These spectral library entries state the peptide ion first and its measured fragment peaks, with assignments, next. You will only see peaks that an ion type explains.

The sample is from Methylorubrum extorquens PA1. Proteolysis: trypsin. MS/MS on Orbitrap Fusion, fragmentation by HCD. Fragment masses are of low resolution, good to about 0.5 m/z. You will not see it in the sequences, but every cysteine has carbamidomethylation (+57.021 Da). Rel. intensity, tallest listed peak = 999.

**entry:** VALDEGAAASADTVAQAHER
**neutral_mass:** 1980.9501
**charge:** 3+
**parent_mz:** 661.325
143.2   536 a2; 157.0   320 y1-H2O; 171.1   999 b2; 175.1   304 y1; 441.2   295 y3
494.3   268 y4-H2O; 512.3   278 y4; 549.6   249 y10++; 583.9   221 y11-H2O++; 619.5   221 y12-H2O++
628.3   655 y12++; 640.2   837 y5; 655.5   865 parent-H2O+++; 711.4   754 y6; 728.0   803 y15++
792.5   285 y16++ or y7-H2O; 810.3   220 y7; 849.7   357 y17++; 906.4   251 y18++; 1026.4   293 y9
1097.4   239 y10; 1184.6   352 y11; 1255.7   257 y12
Chance of being right: 99%

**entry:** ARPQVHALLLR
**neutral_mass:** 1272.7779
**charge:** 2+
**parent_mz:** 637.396
175.3   283 y1; 211.1   306 b2-NH3; 228.1   169 b2; 288.1   133 y2; 628.5   999 parent-H2O++
821.7   103 y7; 1046.8   256 y9; 1047.9   167 y9 iso1; 1099.6   111 b10
Chance of being right: 95%

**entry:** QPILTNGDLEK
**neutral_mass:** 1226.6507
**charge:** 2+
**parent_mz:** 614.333
129.1   185 y1-H2O; 147.1   125 y1; 208.2   125 b2-H2O; 258.1   147 y2-H2O; 276.1   95 y2
371.1   49 y3-H2O; 536.4   105 b5-NH3; 550.4   41 y10++; 561.2   98 y5; 605.5   999 parent-H2O++
675.4   277 y6; 676.3   37 y6 iso1; 758.5   33 y7-H2O; 759.4   57 y7-NH3; 776.4   365 y7
777.5   107 y7 iso1; 821.4   75 b8-H2O; 889.5   164 y8; 890.5   66 y8 iso1; 1002.5   76 y9
1003.7   30 y9 iso1; 1063.5   182 b10-H2O
Chance of being right: 99%